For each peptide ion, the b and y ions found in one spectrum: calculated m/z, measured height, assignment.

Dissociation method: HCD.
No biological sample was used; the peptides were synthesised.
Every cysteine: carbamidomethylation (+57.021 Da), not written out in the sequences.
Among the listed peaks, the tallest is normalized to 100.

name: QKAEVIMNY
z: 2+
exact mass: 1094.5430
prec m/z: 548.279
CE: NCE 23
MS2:
182.08=53 = y1
257.16=2 = b2
296.12=100 = y2
328.20=3 = b3
335.20=4 = b6++
400.72=7 = b7++
427.16=51 = y3
457.24=10 = b4
457.74=26 = b8++
540.25=24 = y4
556.31=20 = b5
639.32=5 = y5
669.39=55 = b6
800.43=71 = b7
839.40=5 = y7
914.48=39 = b8
967.49=3 = y8

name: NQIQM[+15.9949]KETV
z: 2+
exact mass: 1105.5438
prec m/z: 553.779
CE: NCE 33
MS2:
118.09=13 = y1
219.13=28 = y2
243.11=100 = b2
312.16=1 = y5++
356.19=26 = b3
376.19=1 = y6++
380.19=2 = b6++
432.73=2 = y7++
444.72=3 = b7++
476.27=22 = y4
484.25=4 = b4
495.24=2 = b8++
623.31=17 = y5
631.29=4 = b5
751.37=18 = y6
759.38=2 = b6
864.45=24 = y7
888.42=9 = b7
989.47=3 = b8

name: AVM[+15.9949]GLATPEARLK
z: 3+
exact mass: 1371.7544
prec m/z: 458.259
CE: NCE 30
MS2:
147.11=11 = y1
171.11=39 = b2
244.17=5 = y4++
260.20=3 = y2
318.15=40 = b3
357.22=67 = y6++
375.17=4 = b4
407.74=12 = y7++
416.30=2 = y3
443.26=8 = y8++
487.34=27 = y4
488.25=7 = b5
499.80=3 = y9++
528.31=18 = y10++
559.29=6 = b6
601.83=30 = y11++
616.38=20 = y5
651.37=2 = y12++
713.43=100 = y6
814.48=22 = y7
885.52=28 = y8
998.60=2 = y9
1055.62=2 = y10

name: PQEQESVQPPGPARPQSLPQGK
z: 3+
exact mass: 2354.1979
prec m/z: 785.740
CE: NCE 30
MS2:
147.11=4 = y1
204.13=13 = y2
226.12=48 = b2
332.19=2 = y3
355.16=25 = b3
429.25=40 = y4
483.22=13 = b4
505.79=1 = y9++
542.33=2 = y5
589.84=2 = y11++
612.26=13 = b5
618.35=3 = y12++
629.36=2 = y6
666.87=14 = y13++
699.29=7 = b6
715.40=100 = y14++
779.43=7 = y15++
798.36=5 = b7
854.47=3 = y8
872.48=12 = y17++
907.45=2 = b17++
926.42=11 = b8
937.00=7 = y18++
963.99=4 = b18++
1001.03=6 = y19++
1065.55=13 = y20++
1129.58=4 = y21++
1178.66=2 = y11
1235.69=3 = y12
1332.74=7 = y13
1429.79=17 = y14
1557.85=1 = y15

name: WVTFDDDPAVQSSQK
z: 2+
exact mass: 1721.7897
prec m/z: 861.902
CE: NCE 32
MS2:
147.11=5 = y1
275.17=4 = y2
286.15=40 = b2
362.20=9 = y3
387.20=15 = b3
422.73=3 = y8++
449.24=25 = y4
534.27=1 = b4
577.29=34 = y5
649.30=2 = b5
676.36=16 = y6
719.33=1 = y13++
747.40=6 = y7
764.33=1 = b6
844.45=100 = y8
879.35=2 = b7
959.48=16 = y9
1047.44=1 = b9
1074.51=19 = y10
1189.53=31 = y11
1336.60=17 = y12
1437.65=42 = y13
1536.72=3 = y14

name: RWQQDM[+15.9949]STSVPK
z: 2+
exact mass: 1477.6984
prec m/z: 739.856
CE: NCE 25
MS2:
147.11=3 = y1
244.17=100 = y2
343.19=1 = b2
343.23=3 = y3
430.27=2 = y4
431.19=1 = b6++
471.25=1 = b3
474.70=2 = b7++
525.23=1 = b8++
531.31=1 = y5
568.74=1 = b9++
599.30=2 = b4
618.28=1 = b10++
618.35=1 = y6
666.80=1 = b11++
714.33=11 = b5
765.38=7 = y7
861.37=2 = b6
948.40=1 = b7
1049.45=2 = b8
1136.48=5 = b9
1235.55=57 = b10
1322.60=1 = y11

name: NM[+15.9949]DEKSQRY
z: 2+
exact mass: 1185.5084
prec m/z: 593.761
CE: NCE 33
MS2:
182.08=73 = y1
262.09=20 = b2
377.11=12 = b3
463.22=19 = y7++
466.24=19 = y3
536.74=28 = y8++
553.27=100 = y4
681.37=40 = y5
810.41=38 = y6
925.44=94 = y7

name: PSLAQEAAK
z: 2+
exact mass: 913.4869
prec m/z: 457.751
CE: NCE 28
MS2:
147.11=17 = y1
185.09=45 = b2
218.15=7 = y2
289.19=10 = y3
298.18=11 = b3
365.71=3 = y7++
369.21=6 = b4
409.22=2 = y8++
418.23=7 = y4
497.27=3 = b5
546.29=16 = y5
617.33=50 = y6
626.31=6 = b6
697.35=6 = b7
730.41=62 = y7
768.39=5 = b8
817.44=100 = y8

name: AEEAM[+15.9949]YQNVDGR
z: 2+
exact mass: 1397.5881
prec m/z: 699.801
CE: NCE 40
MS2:
175.12=34 = y1
201.09=76 = b2
232.14=100 = y2
347.17=26 = y3
401.17=11 = b4
446.24=14 = y4
560.28=33 = y5
688.34=26 = y6
851.40=52 = y7
998.44=8 = y8
1069.47=9 = y9

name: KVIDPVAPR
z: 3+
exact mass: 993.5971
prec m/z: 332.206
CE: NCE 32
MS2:
136.59=2 = y2++
172.11=1 = y3++
175.12=63 = y1
228.17=5 = b2
228.64=1 = b4++
270.17=2 = y5++
272.17=35 = y2
341.25=33 = b3
343.21=100 = y3
442.28=19 = y4
456.28=46 = b4
539.33=5 = y5
553.33=10 = b5
652.40=2 = b6

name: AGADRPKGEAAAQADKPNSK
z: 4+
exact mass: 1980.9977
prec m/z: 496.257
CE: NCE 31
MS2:
129.07=28 = b2
147.11=7 = y1
200.10=8 = b3
223.12=3 = y4++
234.14=9 = y2
287.17=7 = y5++
315.13=7 = b4
348.19=4 = y3
377.20=5 = b8++
380.20=8 = y7++
441.73=8 = b9++
444.23=6 = y8++
445.24=51 = y4
471.23=13 = b5
477.24=28 = b10++
479.75=9 = y9++
512.76=37 = b11++
513.26=17 = b16+++
515.27=9 = y10++
548.28=30 = b12++
550.79=10 = y11++
556.63=13 = y16+++
573.34=24 = y5
594.97=26 = y17+++
612.31=16 = b13++
612.64=7 = b19+++
618.65=44 = y18+++
637.66=100 = y19+++
643.82=13 = y13++
688.36=21 = y6
696.38=6 = b7
705.34=14 = b15++
753.40=4 = b8
759.40=36 = y7
882.44=8 = b9
887.46=11 = y8
953.48=7 = b10
958.50=10 = y9
1024.52=8 = b11

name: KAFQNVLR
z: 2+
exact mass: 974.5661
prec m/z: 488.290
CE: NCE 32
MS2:
175.12=16 = y1
200.14=9 = b2
288.20=6 = y2
295.16=1 = b5++
315.19=1 = y5++
344.69=1 = b6++
347.21=3 = b3
387.27=5 = y3
388.72=3 = y6++
424.24=1 = y7++
475.27=1 = b4
501.31=20 = y4
589.31=1 = b5
629.37=29 = y5
688.38=3 = b6
776.44=86 = y6
801.46=2 = b7
847.48=100 = y7

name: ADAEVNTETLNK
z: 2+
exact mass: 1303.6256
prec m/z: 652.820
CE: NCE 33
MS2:
147.11=34 = y1
187.07=72 = b2
258.11=62 = b3
261.16=36 = y2
374.24=18 = y3
387.15=47 = b4
475.29=34 = y4
486.22=11 = b5
604.33=21 = y5
705.38=30 = y6
819.42=100 = y7
918.49=72 = y8
1047.53=26 = y9
1118.57=16 = y10

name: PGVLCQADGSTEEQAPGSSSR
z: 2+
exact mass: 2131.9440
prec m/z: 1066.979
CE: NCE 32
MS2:
155.08=35 = b2
175.12=8 = y1
254.15=65 = b3
262.15=5 = y2
349.18=5 = y3
367.23=19 = b4
436.22=6 = y4
493.24=7 = y5
527.26=11 = b5
590.29=100 = y6
655.32=10 = b6
661.33=29 = y7
726.36=11 = b7
789.38=18 = y8
841.39=22 = b8
918.43=18 = y9
985.44=3 = b10
1047.47=9 = y10
1148.52=13 = y11
1235.55=7 = y12
1292.57=50 = y13
1344.57=5 = b13
1407.60=29 = y14
1478.64=31 = y15
1543.67=5 = b15
1606.69=12 = y16
1766.72=15 = y17